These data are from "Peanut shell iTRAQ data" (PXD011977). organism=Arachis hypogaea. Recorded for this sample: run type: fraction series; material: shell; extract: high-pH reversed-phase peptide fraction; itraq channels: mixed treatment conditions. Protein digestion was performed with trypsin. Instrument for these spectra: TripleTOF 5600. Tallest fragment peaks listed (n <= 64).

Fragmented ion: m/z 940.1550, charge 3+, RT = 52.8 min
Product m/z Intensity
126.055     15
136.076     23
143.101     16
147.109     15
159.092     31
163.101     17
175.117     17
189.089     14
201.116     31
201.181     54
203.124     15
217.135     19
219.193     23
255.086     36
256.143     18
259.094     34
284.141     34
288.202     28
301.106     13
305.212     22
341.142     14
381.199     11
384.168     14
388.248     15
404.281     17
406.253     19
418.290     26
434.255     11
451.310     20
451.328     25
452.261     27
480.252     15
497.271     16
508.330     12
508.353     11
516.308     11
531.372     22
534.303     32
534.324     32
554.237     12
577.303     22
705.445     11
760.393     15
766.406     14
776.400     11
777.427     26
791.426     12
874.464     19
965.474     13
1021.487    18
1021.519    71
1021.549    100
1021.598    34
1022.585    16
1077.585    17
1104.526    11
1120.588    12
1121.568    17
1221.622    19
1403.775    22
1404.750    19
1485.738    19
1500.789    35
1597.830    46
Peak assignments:
175.12  y1 +R
777.43  y7
1021.55  y9 +PF
1120.59  y10 +V
1403.78  y12 +PW
1500.79  y13 +P
1597.83  y14 +P
406.25  b1 +[iTRAQ8plex]-T
534.32  b2 +Q
874.46  b5 +PEN
1021.52  b6 +F
1221.62  b8 +TV
760.39  y7-NH3
516.31  b2-H2O
341.14  internal-PEN
159.09  immonium W
305.21  cleaved tag
Top candidate: [iTRAQ8plex]-TQPENFTVPPPWVPFPSTVAFR [fairly high]
Formula: C128[13C]7H196N31[15N]O34
Precursor error: -12.9 ppm
Bond coverage: 11 of 21
Neutral mass: 2817.443 Da